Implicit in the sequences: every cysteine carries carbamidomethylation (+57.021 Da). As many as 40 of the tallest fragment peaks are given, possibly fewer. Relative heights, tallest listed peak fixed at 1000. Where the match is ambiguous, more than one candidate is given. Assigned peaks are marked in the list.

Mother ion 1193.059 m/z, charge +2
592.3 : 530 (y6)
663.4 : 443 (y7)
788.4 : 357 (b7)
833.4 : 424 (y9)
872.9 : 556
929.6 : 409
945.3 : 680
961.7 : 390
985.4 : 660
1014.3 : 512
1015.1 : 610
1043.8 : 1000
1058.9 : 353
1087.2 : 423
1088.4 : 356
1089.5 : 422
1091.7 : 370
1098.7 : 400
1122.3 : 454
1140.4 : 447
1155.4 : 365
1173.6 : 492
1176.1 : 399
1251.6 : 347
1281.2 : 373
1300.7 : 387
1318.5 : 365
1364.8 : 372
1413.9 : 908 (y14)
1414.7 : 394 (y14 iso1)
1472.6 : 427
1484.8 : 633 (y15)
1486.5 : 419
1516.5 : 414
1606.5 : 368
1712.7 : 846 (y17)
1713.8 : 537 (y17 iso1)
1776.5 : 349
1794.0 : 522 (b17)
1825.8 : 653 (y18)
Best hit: TEEEAIDLANDSTYGLAGAVMSK [good, 90%]
Theoretical neutral mass: 2384.1053 Da; Bond coverage: 8 of 22; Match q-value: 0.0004; Species: Ceratopteris richardii; Residues the ladder does not order: T1-A5, N10-Y14, G15-L16, G18-K23

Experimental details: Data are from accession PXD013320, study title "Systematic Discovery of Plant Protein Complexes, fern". The sample originates from Ceratopteris richardii. The sample: run type: fraction series; material: frond extract; extract: native extract, size exclusion chromatography. Cleavage enzyme: trypsin. Instrument used: Orbitrap Fusion. Fragment tolerance: 0.5 m/z.